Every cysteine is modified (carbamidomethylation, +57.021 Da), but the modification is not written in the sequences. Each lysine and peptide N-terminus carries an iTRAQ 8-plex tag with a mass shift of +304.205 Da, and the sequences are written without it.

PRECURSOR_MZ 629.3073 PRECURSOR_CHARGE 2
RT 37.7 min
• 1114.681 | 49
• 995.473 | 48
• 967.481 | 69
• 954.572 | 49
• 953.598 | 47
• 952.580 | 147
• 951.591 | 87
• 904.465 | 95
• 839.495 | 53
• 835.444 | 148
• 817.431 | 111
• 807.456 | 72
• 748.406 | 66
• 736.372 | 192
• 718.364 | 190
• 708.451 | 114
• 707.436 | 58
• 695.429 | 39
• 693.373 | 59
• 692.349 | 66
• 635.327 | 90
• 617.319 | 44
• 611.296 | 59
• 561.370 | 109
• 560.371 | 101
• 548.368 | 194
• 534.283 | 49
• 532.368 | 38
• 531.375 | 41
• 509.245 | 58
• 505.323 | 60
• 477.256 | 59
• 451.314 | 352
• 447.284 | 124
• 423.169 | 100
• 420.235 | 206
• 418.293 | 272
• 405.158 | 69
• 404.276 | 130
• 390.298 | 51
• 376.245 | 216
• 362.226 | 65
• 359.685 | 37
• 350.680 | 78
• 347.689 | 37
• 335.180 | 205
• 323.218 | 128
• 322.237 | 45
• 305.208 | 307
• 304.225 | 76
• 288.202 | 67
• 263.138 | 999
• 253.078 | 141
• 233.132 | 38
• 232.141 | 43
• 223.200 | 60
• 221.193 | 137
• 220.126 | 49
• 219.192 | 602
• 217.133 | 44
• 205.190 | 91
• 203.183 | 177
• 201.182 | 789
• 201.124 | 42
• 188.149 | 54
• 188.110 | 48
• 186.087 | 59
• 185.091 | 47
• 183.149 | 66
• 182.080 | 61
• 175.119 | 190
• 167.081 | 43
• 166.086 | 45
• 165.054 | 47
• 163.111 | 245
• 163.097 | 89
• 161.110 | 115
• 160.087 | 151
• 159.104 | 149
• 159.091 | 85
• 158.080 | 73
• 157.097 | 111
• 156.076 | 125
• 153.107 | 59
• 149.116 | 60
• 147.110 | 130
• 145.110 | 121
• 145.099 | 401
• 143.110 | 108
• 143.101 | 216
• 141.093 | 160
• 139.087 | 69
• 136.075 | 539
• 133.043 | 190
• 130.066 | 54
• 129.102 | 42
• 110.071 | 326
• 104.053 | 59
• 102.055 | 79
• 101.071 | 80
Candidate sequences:
1) DGGTTVCPF [99%]
PTMs: only the fixed ones | Formula: C47[13C]7H84N13[15N]O18S | Monoisotopic mass: 1256.6014 Da | Intensity explained: 20% | Protein's organism: Penaeus vannamei | Peptide ends: one end was not made by the enzyme | Order not shown by the fragments: none
Interpreted peaks: 166.086 = y1 +F | 263.138 = y2 +P | 423.169 = y3 +C | 420.235 = b1 +D | 477.256 = b2 +G | 534.283 = b3 +G | 635.327 = b4 +T | 736.372 = b5 +T | 835.444 = b6 +V | 995.473 = b7 +C | 405.158 = y3-H2O | 617.319 = b4-H2O | 718.364 = b5-H2O | 817.431 = b6-H2O | 967.481 = a7 | 133.043 = immonium C(cam)

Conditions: Taxonomy: Penaeus vannamei. Conditions of this sample: material: hepatopancreas; treatment: white spot syndrome virus infection; time: 12 h post infection. The enzyme used for digestion was trypsin. Measurements were performed with Q Exactive HF as the instrument.